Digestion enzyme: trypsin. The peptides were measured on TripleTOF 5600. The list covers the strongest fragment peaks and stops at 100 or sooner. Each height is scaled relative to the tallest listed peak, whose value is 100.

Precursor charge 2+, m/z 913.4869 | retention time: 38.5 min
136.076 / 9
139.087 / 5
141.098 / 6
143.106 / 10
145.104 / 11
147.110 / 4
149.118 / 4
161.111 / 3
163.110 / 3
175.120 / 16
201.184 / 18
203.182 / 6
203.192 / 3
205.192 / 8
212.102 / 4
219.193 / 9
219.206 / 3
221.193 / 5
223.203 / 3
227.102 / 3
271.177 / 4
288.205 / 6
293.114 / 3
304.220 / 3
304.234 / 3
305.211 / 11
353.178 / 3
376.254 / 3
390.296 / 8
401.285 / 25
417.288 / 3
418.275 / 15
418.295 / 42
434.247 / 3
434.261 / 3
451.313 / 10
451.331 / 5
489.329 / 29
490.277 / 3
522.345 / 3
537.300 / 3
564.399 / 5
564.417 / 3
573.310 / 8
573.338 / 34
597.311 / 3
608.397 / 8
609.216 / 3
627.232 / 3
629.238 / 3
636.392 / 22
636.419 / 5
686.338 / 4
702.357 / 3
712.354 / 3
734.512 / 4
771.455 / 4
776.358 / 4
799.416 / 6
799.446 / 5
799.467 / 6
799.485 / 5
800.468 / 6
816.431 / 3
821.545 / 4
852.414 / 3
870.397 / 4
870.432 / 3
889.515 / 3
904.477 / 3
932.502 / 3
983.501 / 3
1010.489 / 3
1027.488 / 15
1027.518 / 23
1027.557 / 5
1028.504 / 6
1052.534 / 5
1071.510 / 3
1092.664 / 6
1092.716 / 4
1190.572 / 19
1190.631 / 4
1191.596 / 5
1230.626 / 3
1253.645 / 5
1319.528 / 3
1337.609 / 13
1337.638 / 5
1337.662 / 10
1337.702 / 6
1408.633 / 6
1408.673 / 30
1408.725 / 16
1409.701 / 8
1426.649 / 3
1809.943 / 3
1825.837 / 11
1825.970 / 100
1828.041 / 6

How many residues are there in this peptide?
13 residues.

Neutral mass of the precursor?
In daltons, 1824.959, from (m/z − 1.00728) × 2.

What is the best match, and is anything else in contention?
[iTRAQ8plex]-LAFYPNQDGDILR (99%)

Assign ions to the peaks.
1825.970 = parent, 418.295 = b1, 573.338 = y5, 1408.673 = y12, 489.329 = b2, 401.285 = y3, 1027.518 = y9, 636.392 = b3, 1190.572 = y10, 175.120 = y1, 305.211 = whole tag, 136.076 = Imm-Y, 390.296 = a1, 608.397 = a3, 288.205 = y2, 799.467 = b4, 1253.645 = b8, 1337.638 = y11, 271.177 = y2-NH3, 627.232 = internal PNQDGD, 1010.489 = y9-NH3, 904.477 = parent-H2O++, 816.431 = y7